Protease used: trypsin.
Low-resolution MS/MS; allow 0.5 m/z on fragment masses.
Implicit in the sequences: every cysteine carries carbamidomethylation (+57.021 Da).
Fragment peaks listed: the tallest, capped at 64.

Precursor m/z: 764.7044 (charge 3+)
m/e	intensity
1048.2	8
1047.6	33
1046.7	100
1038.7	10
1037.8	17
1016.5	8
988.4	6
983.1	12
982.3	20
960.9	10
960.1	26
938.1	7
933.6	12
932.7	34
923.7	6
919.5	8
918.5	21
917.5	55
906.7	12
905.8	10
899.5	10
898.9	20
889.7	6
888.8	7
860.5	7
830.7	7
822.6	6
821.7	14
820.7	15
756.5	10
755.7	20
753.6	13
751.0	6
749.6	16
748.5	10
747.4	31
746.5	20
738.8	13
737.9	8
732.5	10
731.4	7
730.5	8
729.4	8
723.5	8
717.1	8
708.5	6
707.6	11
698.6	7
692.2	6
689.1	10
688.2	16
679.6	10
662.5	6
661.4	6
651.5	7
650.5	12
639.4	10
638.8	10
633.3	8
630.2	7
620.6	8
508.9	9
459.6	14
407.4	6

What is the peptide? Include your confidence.
TVEVSPHQDPWVGLNWGQDK (confidence 99%)

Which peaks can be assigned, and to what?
{"y18 2+": 1046.7, "y8": 917.5, "y16 2+": 932.7, "y6": 747.4, "y8 13C": 918.5, "y17 2+": 982.3, "b12 2+": 688.2, "y11 2+": 650.5, "y6 13C": 748.5, "b11 2+": 638.8, "y8-H2O": 899.5, "y9 2+": 508.9, "y5": 633.3, "b13 2+": 717.1, "y9": 1016.5, "y6-H2O": 729.4, "b15 2+": 830.7}

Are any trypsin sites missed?
It has none.

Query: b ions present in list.
b11, b12, b13 and b15.

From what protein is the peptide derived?
Epidermal growth factor receptor substrate 15 (A0A8W8IM11), residues 449 to 468.